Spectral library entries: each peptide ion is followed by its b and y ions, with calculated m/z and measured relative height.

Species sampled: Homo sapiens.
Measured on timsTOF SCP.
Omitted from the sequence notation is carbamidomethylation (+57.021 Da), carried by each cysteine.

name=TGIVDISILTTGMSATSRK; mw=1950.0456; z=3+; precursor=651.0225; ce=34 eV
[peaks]
mz:272.160, intensity:44, id:b3
mz:371.229, intensity:100, id:b4
mz:486.256, intensity:59, id:b5
mz:491.294, intensity:23, id:y4
mz:562.331, intensity:32, id:y5
mz:599.340, intensity:24, id:b6
mz:633.348, intensity:27, id:y12++
mz:649.363, intensity:14, id:y6
mz:676.864, intensity:10, id:y13++
mz:686.372, intensity:28, id:b7
mz:733.406, intensity:5, id:y14++
mz:790.919, intensity:51, id:y15++
mz:837.425, intensity:9, id:y8
mz:840.453, intensity:29, id:y16++
mz:938.472, intensity:22, id:y9
mz:1039.520, intensity:27, id:y10
mz:1152.604, intensity:10, id:y11
$$$$

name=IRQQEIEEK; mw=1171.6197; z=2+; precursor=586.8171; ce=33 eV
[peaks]
mz:270.192, intensity:15, id:b2
mz:276.155, intensity:13, id:y2
mz:398.251, intensity:30, id:b3
mz:405.198, intensity:21, id:y3
mz:518.282, intensity:27, id:y4
mz:526.310, intensity:19, id:b4
mz:647.325, intensity:7, id:y5
mz:655.352, intensity:100, id:b5
mz:768.436, intensity:16, id:b6
mz:775.383, intensity:23, id:y6
mz:897.479, intensity:22, id:b7
mz:903.442, intensity:6, id:y7
mz:1026.521, intensity:20, id:b8
mz:1059.543, intensity:17, id:y8
$$$$

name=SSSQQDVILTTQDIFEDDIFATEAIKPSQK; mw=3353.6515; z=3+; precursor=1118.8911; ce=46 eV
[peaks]
mz:390.162, intensity:100, id:b4
mz:459.256, intensity:68, id:y4
mz:518.221, intensity:62, id:b5
mz:587.351, intensity:26, id:y5
mz:633.247, intensity:96, id:b6
mz:732.316, intensity:89, id:b7
mz:781.907, intensity:77, id:y14++
mz:845.400, intensity:71, id:b8
mz:958.484, intensity:88, id:b9
mz:1148.571, intensity:71, id:y20++
mz:1199.095, intensity:81, id:y21++
mz:1255.637, intensity:44, id:y22++
$$$$

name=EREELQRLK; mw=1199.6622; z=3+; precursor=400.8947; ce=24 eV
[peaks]
mz:286.151, intensity:100, id:b2
mz:415.194, intensity:40, id:b3
mz:416.298, intensity:37, id:y3
mz:458.267, intensity:62, id:y7++
mz:471.244, intensity:97, id:b7++
mz:527.786, intensity:83, id:b8++
mz:544.236, intensity:88, id:b4
mz:544.357, intensity:46, id:y4
mz:657.320, intensity:58, id:b5
mz:657.441, intensity:29, id:y5
mz:786.483, intensity:44, id:y6
$$$$

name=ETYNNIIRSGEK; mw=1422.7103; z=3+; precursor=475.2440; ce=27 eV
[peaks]
mz:147.113, intensity:5, id:y1
mz:276.155, intensity:22, id:y2
mz:288.659, intensity:66, id:y5++
mz:345.201, intensity:34, id:y6++
mz:401.743, intensity:95, id:y7++
mz:420.209, intensity:38, id:y4
mz:458.764, intensity:67, id:y8++
mz:515.786, intensity:100, id:y9++
mz:576.310, intensity:29, id:y5
mz:597.317, intensity:48, id:y10++
mz:622.247, intensity:44, id:b5
mz:647.841, intensity:43, id:y11++
mz:689.394, intensity:43, id:y6
mz:802.478, intensity:62, id:y7
mz:916.521, intensity:41, id:y8
mz:1030.564, intensity:29, id:y9
mz:1148.569, intensity:41, id:b10
$$$$

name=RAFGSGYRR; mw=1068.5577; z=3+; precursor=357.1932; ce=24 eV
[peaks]
mz:228.146, intensity:72, id:b2
mz:319.672, intensity:60, id:y5++
mz:348.183, intensity:36, id:y6++
mz:375.214, intensity:43, id:b3
mz:432.235, intensity:71, id:b4
mz:448.230, intensity:46, id:b8++
mz:457.236, intensity:100, id:y8++
mz:494.283, intensity:47, id:y3
mz:519.267, intensity:44, id:b5
mz:551.305, intensity:29, id:y4
mz:576.289, intensity:46, id:b6
mz:695.358, intensity:33, id:y6
$$$$

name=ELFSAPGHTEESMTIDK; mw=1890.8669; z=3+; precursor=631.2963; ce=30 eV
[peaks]
mz:243.134, intensity:34, id:b2
mz:375.224, intensity:6, id:y3
mz:476.271, intensity:9, id:y4
mz:476.718, intensity:32, id:y8++
mz:595.772, intensity:23, id:y10++
mz:624.282, intensity:21, id:y11++
mz:672.809, intensity:100, id:y12++
mz:694.344, intensity:26, id:y6
mz:708.327, intensity:61, id:y13++
mz:708.809, intensity:40, id:b13++
mz:751.843, intensity:27, id:y14++
mz:823.387, intensity:19, id:y7
mz:825.377, intensity:34, id:y15++
mz:873.388, intensity:2, id:b16++
mz:952.429, intensity:13, id:y8
mz:1053.477, intensity:13, id:y9
mz:1069.495, intensity:29, id:b10
$$$$

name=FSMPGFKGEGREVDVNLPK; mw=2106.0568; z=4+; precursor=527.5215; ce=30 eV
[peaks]
mz:244.166, intensity:100, id:y2
mz:357.250, intensity:41, id:y3
mz:366.148, intensity:46, id:b3
mz:520.222, intensity:56, id:b5
mz:563.814, intensity:72, id:y10++
mz:685.388, intensity:70, id:y6
mz:720.894, intensity:48, id:y13++
mz:871.465, intensity:67, id:y16++
mz:913.499, intensity:34, id:y8
$$$$